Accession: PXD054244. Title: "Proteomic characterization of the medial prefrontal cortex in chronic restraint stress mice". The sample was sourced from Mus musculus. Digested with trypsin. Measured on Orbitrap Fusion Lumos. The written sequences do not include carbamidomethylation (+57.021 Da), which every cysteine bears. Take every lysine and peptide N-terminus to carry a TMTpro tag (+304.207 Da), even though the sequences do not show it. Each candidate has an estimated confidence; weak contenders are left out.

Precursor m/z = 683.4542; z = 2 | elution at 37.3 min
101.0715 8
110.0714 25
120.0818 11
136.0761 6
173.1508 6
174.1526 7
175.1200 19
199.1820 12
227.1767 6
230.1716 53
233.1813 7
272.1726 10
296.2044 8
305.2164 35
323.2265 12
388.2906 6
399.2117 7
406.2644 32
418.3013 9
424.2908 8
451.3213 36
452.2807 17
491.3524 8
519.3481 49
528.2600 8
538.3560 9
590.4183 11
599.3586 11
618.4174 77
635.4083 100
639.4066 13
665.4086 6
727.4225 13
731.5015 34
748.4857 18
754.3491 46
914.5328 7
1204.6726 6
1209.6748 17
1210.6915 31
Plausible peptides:
1) TLVIPSK (very high)
Mass error: +3.7 ppm | Cleavages seen: 6 of 6 | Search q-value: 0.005 | From protein: Inner nuclear membrane protein Man1 (Lemd3, Q9WU40) | Observed mass: 1364.894 Da
Peak labels:
101.0715 8 unassigned
110.0714 25 unassigned
120.0818 11 unassigned
136.0761 6 unassigned
173.1508 6 unassigned
174.1526 7 unassigned
175.1200 19 unassigned
199.1820 12 unassigned
227.1767 6 unassigned
230.1716 53 unassigned
233.1813 7 unassigned
272.1726 10 unassigned
296.2044 8 unassigned
305.2164 35 cleaved tag
323.2265 12 unassigned
388.2906 6 unassigned
399.2117 7 unassigned
406.2644 32 b1
418.3013 9 unassigned
424.2908 8 unassigned
451.3213 36 y1
452.2807 17 unassigned
491.3524 8 a2
519.3481 49 b2
528.2600 8 unassigned
538.3560 9 y2
590.4183 11 a3
599.3586 11 unassigned
618.4174 77 b3
635.4083 100 y3
639.4066 13 unassigned
665.4086 6 unassigned
727.4225 13 unassigned
731.5015 34 b4
748.4857 18 y4
754.3491 46 unassigned
914.5328 7 unassigned
1204.6726 6 unassigned
1209.6748 17 unassigned
1210.6915 31 unassigned